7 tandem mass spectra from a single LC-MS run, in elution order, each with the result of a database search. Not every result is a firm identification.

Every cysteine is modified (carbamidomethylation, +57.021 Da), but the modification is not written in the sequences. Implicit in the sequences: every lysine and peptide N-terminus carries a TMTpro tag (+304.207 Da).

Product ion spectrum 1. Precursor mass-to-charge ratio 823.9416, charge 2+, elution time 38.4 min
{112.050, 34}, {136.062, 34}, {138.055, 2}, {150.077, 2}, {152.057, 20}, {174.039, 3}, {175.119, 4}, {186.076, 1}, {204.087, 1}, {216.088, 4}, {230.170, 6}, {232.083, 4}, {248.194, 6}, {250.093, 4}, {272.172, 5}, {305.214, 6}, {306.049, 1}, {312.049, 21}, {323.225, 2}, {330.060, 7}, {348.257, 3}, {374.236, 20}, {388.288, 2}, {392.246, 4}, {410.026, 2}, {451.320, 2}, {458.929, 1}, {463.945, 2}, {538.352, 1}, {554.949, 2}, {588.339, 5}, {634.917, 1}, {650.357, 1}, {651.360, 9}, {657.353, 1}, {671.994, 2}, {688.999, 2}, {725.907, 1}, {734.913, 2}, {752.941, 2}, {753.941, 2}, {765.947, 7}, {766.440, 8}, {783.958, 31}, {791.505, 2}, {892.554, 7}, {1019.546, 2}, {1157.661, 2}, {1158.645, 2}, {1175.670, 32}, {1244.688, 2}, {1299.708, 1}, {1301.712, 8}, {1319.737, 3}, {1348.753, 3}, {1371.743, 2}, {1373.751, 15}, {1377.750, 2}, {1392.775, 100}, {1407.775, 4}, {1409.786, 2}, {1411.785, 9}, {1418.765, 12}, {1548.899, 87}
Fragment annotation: 175.119: y1, 272.172: y2, 791.505: y4, 892.554: y5, 1175.670: y8, 588.339: y8++, 1157.661: y8-H2O, 1158.645: y8-NH3, 657.353: b4-H3PO4, 305.214: whole tag
Top candidate: S[+79.9663]PGETSKPR
P(correct): 90%
Intensity explained: 11%; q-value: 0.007; Organism: Mus musculus; Residues whose order the peaks leave open: P2-E4, S6-K7

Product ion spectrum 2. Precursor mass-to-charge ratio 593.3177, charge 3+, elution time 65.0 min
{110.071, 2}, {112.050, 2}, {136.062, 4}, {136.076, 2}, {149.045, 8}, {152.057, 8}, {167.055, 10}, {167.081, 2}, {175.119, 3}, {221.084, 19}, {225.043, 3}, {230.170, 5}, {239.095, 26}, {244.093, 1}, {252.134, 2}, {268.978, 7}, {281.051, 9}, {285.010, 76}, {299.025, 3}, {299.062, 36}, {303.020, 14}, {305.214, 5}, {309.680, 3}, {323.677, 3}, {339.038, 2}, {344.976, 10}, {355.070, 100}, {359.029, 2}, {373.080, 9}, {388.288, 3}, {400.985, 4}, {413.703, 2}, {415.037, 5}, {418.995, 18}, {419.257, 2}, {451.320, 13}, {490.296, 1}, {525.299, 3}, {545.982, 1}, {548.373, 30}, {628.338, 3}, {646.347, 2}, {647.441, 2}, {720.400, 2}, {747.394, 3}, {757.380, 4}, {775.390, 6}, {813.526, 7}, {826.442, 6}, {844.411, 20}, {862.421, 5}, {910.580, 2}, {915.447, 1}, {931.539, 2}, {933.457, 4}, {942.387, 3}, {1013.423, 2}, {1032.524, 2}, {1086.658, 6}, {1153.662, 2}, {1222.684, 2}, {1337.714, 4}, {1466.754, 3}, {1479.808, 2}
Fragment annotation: 451.320: y1, 548.373: y2, 647.441: y3, 419.257: b1, 490.296: b2, 646.347: b4-H3PO4, 775.390: b5-H3PO4, 862.421: b6-H3PO4, 942.387: b6-H2O, 933.457: b7-H3PO4, 1013.423: b7-H2O, 1032.524: b8-H3PO4, 305.214: whole tag
Top candidate: NAS[+79.9663]SESAVVPK as its M+1 isotope
P(correct): 50%
Competing matches: NASS[+79.9663]ESAVVPK as its M+1 isotope (40%)
Organism: Mus musculus

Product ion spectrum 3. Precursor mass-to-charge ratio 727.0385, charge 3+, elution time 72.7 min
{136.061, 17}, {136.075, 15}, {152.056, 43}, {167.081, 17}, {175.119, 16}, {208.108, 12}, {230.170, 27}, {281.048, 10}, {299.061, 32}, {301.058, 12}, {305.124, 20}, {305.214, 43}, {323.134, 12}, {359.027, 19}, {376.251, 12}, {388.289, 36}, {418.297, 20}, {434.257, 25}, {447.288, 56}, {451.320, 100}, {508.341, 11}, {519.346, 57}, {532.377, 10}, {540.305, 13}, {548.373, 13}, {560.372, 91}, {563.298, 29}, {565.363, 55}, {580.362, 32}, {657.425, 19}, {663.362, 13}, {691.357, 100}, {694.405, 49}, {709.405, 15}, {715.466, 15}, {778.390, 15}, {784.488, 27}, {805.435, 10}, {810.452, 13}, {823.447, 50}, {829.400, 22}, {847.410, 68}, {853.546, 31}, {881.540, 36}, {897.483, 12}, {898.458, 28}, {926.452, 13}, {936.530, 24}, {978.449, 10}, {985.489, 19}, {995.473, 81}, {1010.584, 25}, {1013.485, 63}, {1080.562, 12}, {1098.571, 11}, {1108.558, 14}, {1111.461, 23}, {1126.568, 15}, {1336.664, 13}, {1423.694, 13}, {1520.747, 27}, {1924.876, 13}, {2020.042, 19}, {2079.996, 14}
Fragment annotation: 451.320: y1, 565.363: y2, 694.405: y3, 823.447: y4, 936.530: y5, 434.257: b1, 563.298: b2, 691.357: b3, 778.390: b4, 805.435: y4-H2O, 847.410: b5-H3PO4, 1111.461: b7-H2O, 663.362: a3, 540.305: int PSLLE, 305.214: whole tag
Top candidate: EEQSS[+79.9663]PSLLEENK as its M+1 isotope
P(correct): 85%
Competing matches: none of these (15%)
Intensity explained: 34%; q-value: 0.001; Organism: Mus musculus; Residues whose order the peaks leave open: S5-L8

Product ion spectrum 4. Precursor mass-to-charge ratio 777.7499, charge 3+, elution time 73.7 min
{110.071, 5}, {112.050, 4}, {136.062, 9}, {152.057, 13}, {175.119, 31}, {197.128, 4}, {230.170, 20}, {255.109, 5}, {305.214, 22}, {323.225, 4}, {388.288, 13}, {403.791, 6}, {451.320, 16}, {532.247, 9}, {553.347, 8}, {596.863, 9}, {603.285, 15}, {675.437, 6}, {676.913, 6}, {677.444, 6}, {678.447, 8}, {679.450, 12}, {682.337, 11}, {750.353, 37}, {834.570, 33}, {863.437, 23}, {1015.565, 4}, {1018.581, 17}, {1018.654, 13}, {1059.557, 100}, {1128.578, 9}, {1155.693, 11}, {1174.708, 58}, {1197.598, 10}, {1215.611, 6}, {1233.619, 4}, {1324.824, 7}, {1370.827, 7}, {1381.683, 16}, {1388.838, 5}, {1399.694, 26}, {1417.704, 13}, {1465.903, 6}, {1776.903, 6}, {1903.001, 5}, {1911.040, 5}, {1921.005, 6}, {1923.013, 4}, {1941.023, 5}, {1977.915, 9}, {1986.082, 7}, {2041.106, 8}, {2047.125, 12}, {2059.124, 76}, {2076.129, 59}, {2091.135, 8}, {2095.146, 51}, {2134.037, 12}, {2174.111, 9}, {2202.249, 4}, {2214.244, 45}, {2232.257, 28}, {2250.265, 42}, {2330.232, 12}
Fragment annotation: 175.119: y1, 532.247: y5, 603.285: y6, 750.353: y7, 863.437: y8, 1059.557: y10, 834.570: b2, 1018.654: b4, 553.347: b5++, 1128.578: y11-H3PO4, 1215.611: y12-H3PO4, 1399.694: y14-H3PO4, 1174.708: b6-H3PO4, 1370.827: b8-H3PO4, 197.128: int PV, 305.214: whole tag
Top candidate: PKPSSS[+79.9663]PVIFAGGQDR
P(correct): 98%
Intensity explained: 38%; Organism: Mus musculus; Residues whose order the peaks leave open: P1-K2, P3-S4, P7-V8, G12-D15

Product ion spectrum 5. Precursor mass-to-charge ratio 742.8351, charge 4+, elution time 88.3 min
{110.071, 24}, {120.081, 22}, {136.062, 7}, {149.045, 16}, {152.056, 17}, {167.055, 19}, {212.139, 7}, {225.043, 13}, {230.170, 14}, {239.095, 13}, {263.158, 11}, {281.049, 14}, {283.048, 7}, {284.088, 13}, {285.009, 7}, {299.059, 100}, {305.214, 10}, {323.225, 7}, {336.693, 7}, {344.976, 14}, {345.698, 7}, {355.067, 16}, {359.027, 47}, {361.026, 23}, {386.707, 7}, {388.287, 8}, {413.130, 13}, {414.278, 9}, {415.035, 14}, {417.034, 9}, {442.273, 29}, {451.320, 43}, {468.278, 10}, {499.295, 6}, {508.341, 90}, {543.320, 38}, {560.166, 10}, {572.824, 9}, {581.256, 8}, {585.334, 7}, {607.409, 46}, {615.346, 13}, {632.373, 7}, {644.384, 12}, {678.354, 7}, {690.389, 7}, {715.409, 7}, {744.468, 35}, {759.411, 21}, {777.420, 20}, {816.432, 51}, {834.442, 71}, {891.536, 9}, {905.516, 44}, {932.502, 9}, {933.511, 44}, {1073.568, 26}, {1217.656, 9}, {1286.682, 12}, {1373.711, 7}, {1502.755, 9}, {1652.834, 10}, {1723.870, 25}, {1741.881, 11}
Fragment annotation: 451.320: y1, 508.341: y2, 607.409: y3, 744.468: y4, 891.536: y5, 442.273: b1, 543.320: b2, 690.389: b3, 345.698: b3++, 777.420: b4, 834.442: b5, 933.511: b6, 1217.656: y9-H3PO4, 263.158: b2-H2O++, 336.693: b3-H2O++, 759.411: b4-H2O, 816.432: b5-H2O, 1073.568: b8-H3PO4, 414.278: a1, 905.516: a6, 110.071: imm H, 120.081: imm F, 305.214: whole tag
Top candidate: HTFSGVAS[+79.9663]VES[+79.9663]SS[+79.9663]GEAFHVGK
P(correct): 30%
Competing matches: HTFSGVAS[+79.9663]VESS[+79.9663]S[+79.9663]GEAFHVGK (30%); HTFSGVASVES[+79.9663]S[+79.9663]S[+79.9663]GEAFHVGK (20%); HTFSGVAS[+79.9663]VES[+79.9663]S[+79.9663]SGEAFHVGK (15%)
Organism: Bos taurus

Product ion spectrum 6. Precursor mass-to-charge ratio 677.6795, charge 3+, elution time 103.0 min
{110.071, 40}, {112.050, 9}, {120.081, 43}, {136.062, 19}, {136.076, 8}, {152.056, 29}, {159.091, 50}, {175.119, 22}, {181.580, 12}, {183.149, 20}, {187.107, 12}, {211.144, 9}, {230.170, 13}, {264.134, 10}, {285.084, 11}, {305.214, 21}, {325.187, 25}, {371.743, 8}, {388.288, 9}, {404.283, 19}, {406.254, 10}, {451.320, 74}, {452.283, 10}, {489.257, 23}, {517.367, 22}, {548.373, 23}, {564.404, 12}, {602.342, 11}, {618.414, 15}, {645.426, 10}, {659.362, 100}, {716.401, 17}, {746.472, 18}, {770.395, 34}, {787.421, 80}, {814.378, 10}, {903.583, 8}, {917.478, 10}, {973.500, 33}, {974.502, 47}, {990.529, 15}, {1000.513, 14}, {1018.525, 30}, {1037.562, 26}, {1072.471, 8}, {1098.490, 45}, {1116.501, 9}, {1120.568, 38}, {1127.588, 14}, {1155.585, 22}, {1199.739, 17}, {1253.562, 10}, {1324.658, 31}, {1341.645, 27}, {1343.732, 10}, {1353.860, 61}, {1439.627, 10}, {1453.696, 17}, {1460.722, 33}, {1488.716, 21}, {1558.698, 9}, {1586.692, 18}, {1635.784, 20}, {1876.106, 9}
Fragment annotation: 404.283: b1, 517.367: b2, 618.414: b3, 746.472: b4, 1037.562: b7, 187.107: y2-H2O, 1343.732: b10-H2O, 305.214: whole tag
Top candidate: VLTQM[+15.9949]GSPLNPIS[+79.9663]SVS as its M+1 isotope
P(correct): 25%
Competing matches: VLTQM[+15.9949]GSPLNPISS[+79.9663]VS as its M+1 isotope (15%); VLTQM[+15.9949]GS[+79.9663]PLNPISSVS as its M+1 isotope (10%); VLTQM[+15.9949]GSPLNPISSVS[+79.9663] as its M+1 isotope (5%); none of these (45%)

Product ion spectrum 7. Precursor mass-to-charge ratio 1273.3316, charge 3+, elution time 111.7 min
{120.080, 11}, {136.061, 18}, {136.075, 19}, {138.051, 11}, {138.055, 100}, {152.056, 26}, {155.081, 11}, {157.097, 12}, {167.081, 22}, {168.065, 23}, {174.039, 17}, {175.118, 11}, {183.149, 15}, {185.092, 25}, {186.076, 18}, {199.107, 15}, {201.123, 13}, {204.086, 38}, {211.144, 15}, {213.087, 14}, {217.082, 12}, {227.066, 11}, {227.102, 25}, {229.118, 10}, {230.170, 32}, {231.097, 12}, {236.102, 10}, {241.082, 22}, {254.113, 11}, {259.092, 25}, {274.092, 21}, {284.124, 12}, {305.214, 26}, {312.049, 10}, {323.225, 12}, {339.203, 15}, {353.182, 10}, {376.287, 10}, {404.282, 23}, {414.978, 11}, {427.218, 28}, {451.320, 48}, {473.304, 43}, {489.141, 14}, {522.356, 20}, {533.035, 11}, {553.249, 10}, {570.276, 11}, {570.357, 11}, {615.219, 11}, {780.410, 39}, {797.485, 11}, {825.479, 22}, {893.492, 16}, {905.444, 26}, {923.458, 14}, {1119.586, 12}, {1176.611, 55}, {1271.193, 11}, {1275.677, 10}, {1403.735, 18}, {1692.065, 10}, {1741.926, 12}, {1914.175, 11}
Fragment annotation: 175.118: y1, 570.276: y6, 780.410: y8, 893.492: y9, 1119.586: y11, 1176.611: y12, 1275.677: y13, 1403.735: y15, 1741.926: y18, 404.282: b1, 923.458: b6, 553.249: y6-NH3, 473.304: b2-H3PO4, 570.357: b3-H3PO4, 825.479: b6-H3PO4, 905.444: b6-H2O, 376.287: a1, 284.124: int GPE, 339.203: int PLQ, 353.182: int PPAS, 427.218: int PTLD, 305.214: whole tag
Top candidate: VS[+79.9663]PPASPTLDVELGAGEAPLQGAVGPELPLGGSHGR as its M+1 isotope
P(correct): 90%
Intensity explained: 35%; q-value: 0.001; Organism: Mus musculus; Residues whose order the peaks leave open: S2-S6, P7-A18, P19-Q21, G22-A23, P26-E27, P29-L30, G31-G35

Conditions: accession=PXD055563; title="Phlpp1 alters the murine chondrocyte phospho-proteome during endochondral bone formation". Sample source (organism): Mus musculus. Experimental condition: material: chondrocytes; extract: phosphopeptide enriched (Fe-NTA); fraction: 06. Cleaved with trypsin. Measurements were performed with Orbitrap Fusion Lumos as the instrument.